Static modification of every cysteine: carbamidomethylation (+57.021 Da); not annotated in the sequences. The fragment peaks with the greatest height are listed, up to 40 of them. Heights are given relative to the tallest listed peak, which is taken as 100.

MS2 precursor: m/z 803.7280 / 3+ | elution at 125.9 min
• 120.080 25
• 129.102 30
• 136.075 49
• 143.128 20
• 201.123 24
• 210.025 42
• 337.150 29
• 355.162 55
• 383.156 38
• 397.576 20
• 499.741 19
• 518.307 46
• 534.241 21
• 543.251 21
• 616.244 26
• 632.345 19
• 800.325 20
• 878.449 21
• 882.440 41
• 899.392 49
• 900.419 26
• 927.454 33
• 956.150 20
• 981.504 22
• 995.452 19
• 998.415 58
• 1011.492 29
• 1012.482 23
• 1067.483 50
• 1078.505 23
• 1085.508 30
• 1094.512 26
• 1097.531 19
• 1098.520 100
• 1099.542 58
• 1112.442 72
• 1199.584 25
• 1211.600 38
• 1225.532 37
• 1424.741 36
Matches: {"TPEQCPSVVSLLSESYNPHVR(+10)": 0.98}
Theoretical neutral mass: 2408.1670 Da | Precursor error: -2.0 ppm | Intensity explained: 44% | Protein match: 26S proteasome non-ATPase regulatory subunit 1 (PSMD1, Q99460) | Location: 629-649 | Order not shown by the fragments: T1-C5, P6-S7, V9-S10, S15-Y16, P18-R21
Interpreted peaks:
* 1098.520 = y9
* 355.162 = internal-PEQ
* 1067.483 = b10-H2O
* 136.075 = imm. Y
* 899.392 = b8
* 518.307 = y4
* 882.440 = y7
* 1211.600 = y10
* 1085.508 = b10
* 337.150 = internal-PEQ-H2O
* 1011.492 = y8
* 616.244 = b5
* 800.325 = b7
* 632.345 = y5
* 1097.531 = y19-NH3 2+

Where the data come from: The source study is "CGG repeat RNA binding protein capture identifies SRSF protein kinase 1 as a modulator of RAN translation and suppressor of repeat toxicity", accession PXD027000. The analysed material came from Homo sapiens. Sample details: strain: HEK293T; material: cells; extract: FLAG pull-down of PP7-tagged RNA. The protein sample was treated with trypsin for digestion. The instrument in this experiment was Orbitrap Fusion; ions were fragmented by HCD.